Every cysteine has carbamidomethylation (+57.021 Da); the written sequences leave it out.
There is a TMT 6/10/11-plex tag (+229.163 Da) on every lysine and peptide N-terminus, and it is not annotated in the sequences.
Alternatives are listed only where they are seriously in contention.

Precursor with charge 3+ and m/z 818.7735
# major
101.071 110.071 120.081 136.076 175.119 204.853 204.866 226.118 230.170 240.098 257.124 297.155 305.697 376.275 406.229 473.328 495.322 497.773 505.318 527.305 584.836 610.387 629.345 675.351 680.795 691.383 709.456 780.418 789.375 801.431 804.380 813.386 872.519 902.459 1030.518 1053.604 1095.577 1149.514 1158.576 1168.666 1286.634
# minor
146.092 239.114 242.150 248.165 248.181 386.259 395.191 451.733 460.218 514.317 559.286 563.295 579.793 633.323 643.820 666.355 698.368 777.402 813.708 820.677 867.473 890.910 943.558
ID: GNLDCLQQQPQAYVHKP
Conf.: confident
Also possible: n/a
Elemental formula: C102[13C]8H174N28[15N]2O31S
Monoisotopic mass: 2453.2891 Da
Explained intensity: 46%
Bonds covered: 12 of 16
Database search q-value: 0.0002
Source protein: NAD-dependent epimerase/dehydratase family protein (E8L03_01280, A0ABX6NAM5)
Residues: 316-332
Precursor neutral mass: 2453.299 Da
Ions assigned: 101.07 = imm(Q), 110.07 = imm(H), 136.08 = imm(Y), 230.17 = whole tag, 297.16 = int. PQA, 305.70 = y3++, 460.22 = int. PQAY, 473.33 = y2+, 514.32 = b3+, 559.29 = int. PQAYV, 584.84 = y8++, 610.39 = y3+, 629.35 = b4+, 709.46 = y4+, 789.38 = b5+, 872.52 = y5+, 902.46 = b6+, 943.56 = y6+, 1030.52 = b7+, 1158.58 = b8+, 1168.67 = y8+, 1286.63 = b9+

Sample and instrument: The analysed material came from Oceanidesulfovibrio marinus. Sample conditions: run type: fraction series; strain: CS1; material: cells. Protease used: trypsin. Measured on Q Exactive Plus (HCD).